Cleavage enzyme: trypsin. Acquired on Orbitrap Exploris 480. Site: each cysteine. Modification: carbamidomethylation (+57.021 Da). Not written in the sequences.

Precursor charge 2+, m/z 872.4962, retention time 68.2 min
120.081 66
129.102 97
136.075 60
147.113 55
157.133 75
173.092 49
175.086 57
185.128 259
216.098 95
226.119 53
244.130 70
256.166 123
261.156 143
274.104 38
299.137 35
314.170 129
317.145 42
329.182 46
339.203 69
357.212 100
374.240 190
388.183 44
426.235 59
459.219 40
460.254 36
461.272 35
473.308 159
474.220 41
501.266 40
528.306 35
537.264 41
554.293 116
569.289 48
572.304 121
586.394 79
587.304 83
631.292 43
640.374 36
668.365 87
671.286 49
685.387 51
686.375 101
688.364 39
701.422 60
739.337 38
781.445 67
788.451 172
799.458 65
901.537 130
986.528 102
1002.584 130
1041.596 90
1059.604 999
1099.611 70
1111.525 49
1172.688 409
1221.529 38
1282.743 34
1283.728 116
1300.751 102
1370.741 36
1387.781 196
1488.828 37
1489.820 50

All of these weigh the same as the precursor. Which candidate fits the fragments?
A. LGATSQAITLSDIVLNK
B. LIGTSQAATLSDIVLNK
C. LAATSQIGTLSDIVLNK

C

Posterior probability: 99%
Fragment annotation: y1-H2O = 129.10, y1 = 147.11, a2 = 157.13, int AT = 173.09, b2 = 185.13, int SQ = 216.10, y2-NH3 = 244.13, b3 = 256.17, y2 = 261.16, int TSQ-H2O = 299.14, int TSQ = 317.15, int SQI = 329.18, b4-H2O = 339.20, b4 = 357.21, y3 = 374.24, int ATSQ = 388.18, b5-H2O = 426.24, y4 = 473.31, b6-H2O = 554.29, b6 = 572.30, y5 = 586.39, b7-NH3 = 668.37, b7 = 685.39, y6 = 701.42, y7 = 788.45, y8 = 901.54, y9 = 1002.58, y10-H2O = 1041.60, y10 = 1059.60, y11 = 1172.69, y12-H2O = 1282.74, y12-NH3 = 1283.73, y12 = 1300.75, b14 = 1370.74, y13 = 1387.78, y14 = 1488.83, y14 13C = 1489.82